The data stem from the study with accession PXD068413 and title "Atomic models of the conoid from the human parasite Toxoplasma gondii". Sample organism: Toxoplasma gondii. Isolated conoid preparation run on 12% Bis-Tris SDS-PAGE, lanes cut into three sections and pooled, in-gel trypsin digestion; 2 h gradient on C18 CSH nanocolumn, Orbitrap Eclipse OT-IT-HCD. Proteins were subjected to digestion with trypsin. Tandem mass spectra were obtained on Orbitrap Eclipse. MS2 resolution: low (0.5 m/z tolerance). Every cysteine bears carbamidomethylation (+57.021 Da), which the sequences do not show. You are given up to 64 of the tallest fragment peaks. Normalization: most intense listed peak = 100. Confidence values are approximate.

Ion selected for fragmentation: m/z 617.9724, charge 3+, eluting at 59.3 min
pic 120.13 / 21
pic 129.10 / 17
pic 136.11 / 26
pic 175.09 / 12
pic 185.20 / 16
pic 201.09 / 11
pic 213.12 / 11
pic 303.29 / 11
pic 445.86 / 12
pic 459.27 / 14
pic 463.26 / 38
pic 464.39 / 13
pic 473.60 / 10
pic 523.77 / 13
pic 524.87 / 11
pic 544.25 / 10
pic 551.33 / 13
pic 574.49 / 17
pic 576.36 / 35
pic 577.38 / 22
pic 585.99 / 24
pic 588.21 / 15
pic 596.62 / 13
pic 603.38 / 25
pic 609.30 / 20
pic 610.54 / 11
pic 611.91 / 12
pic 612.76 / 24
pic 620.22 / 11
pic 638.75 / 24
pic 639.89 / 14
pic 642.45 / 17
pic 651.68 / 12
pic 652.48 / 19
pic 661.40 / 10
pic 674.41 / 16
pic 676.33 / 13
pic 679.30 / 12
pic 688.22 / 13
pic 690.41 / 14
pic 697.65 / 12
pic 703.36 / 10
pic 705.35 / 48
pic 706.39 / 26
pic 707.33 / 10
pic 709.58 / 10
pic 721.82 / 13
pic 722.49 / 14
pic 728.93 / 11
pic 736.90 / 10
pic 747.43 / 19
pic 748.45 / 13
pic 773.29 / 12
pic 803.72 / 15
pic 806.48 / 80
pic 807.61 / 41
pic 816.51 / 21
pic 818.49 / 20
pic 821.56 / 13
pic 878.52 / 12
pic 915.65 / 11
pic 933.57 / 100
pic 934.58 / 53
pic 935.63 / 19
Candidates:
- RLEGFSGADITEICQR [confident]
Chemical formula: C77H126N24O27S
Monoisotopic mass: 1850.8945 Da
Intensity explained: 47%
Bonds covered: 11 of 15
Organism: Toxoplasma gondii
Observed mass: 1850.895 Da
Order not shown by the fragments: R1-F5
Peaks accounted for:
y1 +R 175.09
y2 +Q 303.29
y3 +C 463.26
y4 +I 576.36
y5 +E 705.35
y6 +T 806.48
b5 603.38
b6 +S 690.41
b7 +G 747.43
b8 +A 818.49
b9 +D 933.57
b10++ +I 523.77
b11++ +T 574.49
F immonium 120.13
y3 iso1 464.39
y5 iso1 706.39
y6 iso1 807.61
b9 iso1 934.58